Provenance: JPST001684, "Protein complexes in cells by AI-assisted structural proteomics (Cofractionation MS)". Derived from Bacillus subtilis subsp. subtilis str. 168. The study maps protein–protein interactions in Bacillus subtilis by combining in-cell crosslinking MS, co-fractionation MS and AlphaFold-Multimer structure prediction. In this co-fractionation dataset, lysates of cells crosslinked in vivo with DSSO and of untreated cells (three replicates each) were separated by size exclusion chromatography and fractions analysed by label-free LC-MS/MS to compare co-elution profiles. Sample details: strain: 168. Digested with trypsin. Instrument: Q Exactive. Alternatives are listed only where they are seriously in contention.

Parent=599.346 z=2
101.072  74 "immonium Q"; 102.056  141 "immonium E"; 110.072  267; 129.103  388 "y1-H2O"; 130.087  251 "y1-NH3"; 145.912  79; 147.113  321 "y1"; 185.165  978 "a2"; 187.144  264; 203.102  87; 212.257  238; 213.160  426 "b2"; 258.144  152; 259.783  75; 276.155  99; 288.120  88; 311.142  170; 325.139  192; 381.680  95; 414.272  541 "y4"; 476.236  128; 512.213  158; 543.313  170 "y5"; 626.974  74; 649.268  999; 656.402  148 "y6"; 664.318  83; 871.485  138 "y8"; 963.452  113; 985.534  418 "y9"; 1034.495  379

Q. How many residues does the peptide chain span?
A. Residues: 11.

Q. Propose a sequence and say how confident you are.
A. IVNSQLEPAVK [0.99]

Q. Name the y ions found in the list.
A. y1, y4, y5, y6, y8 and y9.